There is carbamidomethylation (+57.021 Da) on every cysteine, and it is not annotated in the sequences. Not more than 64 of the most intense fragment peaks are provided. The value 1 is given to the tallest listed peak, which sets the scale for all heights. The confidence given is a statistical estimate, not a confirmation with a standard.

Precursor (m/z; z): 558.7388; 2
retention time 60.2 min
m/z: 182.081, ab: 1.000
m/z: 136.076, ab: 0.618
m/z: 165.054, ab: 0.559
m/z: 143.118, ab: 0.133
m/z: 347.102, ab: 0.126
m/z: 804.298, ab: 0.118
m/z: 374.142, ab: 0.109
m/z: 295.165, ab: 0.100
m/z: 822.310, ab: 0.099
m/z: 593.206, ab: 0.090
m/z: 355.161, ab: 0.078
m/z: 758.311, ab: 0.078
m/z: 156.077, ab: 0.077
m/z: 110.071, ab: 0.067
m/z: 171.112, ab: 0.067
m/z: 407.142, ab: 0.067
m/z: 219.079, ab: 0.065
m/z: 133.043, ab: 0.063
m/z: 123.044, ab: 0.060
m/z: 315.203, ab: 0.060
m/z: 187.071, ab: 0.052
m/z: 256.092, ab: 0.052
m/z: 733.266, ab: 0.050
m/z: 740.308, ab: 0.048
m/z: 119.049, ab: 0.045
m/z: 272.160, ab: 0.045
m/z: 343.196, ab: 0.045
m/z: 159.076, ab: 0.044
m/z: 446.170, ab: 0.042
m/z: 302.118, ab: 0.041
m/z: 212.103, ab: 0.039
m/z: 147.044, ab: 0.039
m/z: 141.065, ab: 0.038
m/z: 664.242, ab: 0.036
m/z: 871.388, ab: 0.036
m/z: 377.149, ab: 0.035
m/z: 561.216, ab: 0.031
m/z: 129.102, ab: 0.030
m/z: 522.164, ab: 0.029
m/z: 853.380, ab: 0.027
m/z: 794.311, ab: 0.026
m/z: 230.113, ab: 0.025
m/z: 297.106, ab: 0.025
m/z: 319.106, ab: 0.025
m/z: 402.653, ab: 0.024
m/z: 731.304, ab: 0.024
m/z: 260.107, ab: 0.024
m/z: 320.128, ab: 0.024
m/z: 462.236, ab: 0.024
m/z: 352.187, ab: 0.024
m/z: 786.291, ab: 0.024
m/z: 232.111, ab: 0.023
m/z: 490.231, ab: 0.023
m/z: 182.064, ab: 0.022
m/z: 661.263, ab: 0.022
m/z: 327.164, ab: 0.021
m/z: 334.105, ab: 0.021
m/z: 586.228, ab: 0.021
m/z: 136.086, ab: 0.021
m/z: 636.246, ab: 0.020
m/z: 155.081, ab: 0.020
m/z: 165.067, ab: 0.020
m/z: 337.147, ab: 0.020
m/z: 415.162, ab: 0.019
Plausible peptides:
- ADCVM(+15.99)ATGLY (confidence 0.99)
Elemental formula: C46H73N11O17S2
Precursor mass error: +0.3 ppm
Share of listed intensity explained: 65%
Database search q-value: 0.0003
Source protein: Claudin-11 (CLDN11, O75508)
Residues: 54-63
Species: Homo sapiens
Neutral mass: 1115.463 Da
Order not shown by the fragments: A1-D2
Fragment annotation: [(182.08, "y1+"), (295.17, "y2+"), (352.19, "y3+"), (187.07, "b2+"), (347.10, "b3+"), (446.17, "b4+"), (593.21, "b5+"), (664.24, "b6+"), (822.31, "b8+"), (758.31, "b8-CH4SO+"), (804.30, "b8-H2O+"), (159.08, "a2+"), (319.11, "a3+"), (636.25, "a6+"), (794.31, "a8+"), (143.12, "int GL-CO"), (171.11, "int GL"), (212.10, "int ATG-H2O"), (219.08, "int M(+15.99)A"), (230.11, "int ATG"), (232.11, "int CV-CO"), (260.11, "int CV"), (272.16, "int TGL"), (302.12, "int M(+15.99)AT-H2O"), (320.13, "int M(+15.99)AT"), (343.20, "int ATGL"), (377.15, "int M(+15.99)ATG"), (407.14, "int CVM(+15.99)"), (522.16, "int DCVM(+15.99)"), (133.04, "immonium C(cam)"), (136.08, "immonium Y")]

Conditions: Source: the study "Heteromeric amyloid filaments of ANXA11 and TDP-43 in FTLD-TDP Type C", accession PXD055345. The sample analysed here came from Homo sapiens. Sample details: material: prefrontal cortex, sarkosyl-insoluble filament extract; clinical group: FTLD-TDP type C; extract: sarkosyl-insoluble, chymotrypsin digest; fraction: 1. The sample was digested using chymotrypsin. Instrument and fragmentation method: Q Exactive Plus, HCD.